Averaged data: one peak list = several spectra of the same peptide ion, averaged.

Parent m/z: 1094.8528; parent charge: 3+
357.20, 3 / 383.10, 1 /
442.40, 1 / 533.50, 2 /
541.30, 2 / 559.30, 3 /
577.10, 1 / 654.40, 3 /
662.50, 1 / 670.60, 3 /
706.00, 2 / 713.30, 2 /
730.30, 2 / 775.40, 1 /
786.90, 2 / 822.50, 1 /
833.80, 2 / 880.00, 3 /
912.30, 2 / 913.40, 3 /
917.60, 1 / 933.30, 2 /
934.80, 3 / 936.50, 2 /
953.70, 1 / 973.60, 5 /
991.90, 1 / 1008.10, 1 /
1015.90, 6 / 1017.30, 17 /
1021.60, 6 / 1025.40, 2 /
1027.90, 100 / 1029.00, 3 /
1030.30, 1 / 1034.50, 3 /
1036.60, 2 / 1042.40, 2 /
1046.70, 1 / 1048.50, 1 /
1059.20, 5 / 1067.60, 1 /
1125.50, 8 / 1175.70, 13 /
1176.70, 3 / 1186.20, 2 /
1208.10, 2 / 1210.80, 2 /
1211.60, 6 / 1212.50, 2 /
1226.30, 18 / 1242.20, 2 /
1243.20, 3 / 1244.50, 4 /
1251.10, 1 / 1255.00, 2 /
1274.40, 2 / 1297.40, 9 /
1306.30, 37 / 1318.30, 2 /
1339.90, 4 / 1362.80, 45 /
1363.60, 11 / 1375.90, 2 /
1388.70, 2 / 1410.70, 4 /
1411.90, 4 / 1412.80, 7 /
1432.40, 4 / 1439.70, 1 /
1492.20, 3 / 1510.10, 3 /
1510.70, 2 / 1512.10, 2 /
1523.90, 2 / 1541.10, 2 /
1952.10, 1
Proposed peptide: SDPC[Carbamidomethyl]VLC[Carbamidomethyl]TTSESGEHIVAGAGELHLEIC[Carbamidomethyl]LK
P(correct): 99%
Modifications: carbamidomethylation on C4, carbamidomethylation on C7 and carbamidomethylation on C28
Elemental formula: C137H224N38O49S3
Theoretical neutral mass: 3281.5366 Da
Explained intensity: 70%
From protein: Elongation factor 2 (eft201, O14460)
Residues: 514-543
Organism: Schizosaccharomyces pombe
Order not fixed by the main ion series: S1-D2, C4-V5, S10-E11, G13-I16, G19-A20, G21-E26, C28-K30
Peak identities: 541.30: b5-H2O+ | 559.30: b5+ | 654.40: b6-H2O+ | 670.60: y12++ | 706.00: y13++ | 973.60: y18++ | 1017.30: y19++ | 1027.90: y28+++ | 1034.50: b9+ | 1125.50: y21++ | 1175.70: y22++ | 1211.60: y10+ | 1212.50: y10+ iso1 | 1226.30: y23++ | 1297.40: y24-H2O++ | 1306.30: y24++ | 1339.90: y12+ | 1362.80: y25++ | 1375.90: b26++ | 1410.70: y13+ | 1432.40: b27++ | 1492.20: y27++ | 1510.10: y14+

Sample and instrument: The sample was prepared from Schizosaccharomyces pombe. MS/MS fragmentation: CID. Expect fragment mass errors of up to 0.5 m/z.